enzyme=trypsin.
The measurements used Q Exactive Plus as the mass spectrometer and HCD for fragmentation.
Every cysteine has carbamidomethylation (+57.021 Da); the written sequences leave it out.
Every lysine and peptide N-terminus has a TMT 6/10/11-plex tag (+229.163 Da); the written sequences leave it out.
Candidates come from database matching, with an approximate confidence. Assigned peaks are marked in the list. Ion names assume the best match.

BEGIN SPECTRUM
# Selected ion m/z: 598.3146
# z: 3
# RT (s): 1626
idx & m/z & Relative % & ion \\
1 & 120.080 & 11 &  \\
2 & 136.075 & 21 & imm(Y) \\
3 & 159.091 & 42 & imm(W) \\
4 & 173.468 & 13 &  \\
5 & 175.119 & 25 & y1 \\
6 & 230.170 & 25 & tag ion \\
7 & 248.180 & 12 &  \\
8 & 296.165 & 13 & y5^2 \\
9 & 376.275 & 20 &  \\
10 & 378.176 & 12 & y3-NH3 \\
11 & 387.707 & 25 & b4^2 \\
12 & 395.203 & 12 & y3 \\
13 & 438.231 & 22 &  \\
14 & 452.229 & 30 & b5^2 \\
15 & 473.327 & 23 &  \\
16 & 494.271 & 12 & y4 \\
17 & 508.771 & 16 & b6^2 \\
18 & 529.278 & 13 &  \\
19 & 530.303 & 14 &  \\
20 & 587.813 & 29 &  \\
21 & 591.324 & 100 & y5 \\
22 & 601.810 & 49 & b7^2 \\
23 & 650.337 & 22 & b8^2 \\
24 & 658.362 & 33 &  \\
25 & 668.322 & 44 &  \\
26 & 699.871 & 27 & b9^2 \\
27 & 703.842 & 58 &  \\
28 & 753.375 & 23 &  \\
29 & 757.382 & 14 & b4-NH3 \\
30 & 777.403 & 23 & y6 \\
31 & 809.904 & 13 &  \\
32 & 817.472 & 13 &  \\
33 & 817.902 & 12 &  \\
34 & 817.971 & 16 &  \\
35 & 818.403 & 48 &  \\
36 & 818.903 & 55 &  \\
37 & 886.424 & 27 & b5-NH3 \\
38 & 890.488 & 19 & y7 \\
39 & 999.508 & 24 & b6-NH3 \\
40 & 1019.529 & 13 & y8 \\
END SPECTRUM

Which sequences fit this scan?
SWRDELWPVYGR
Conf.: very high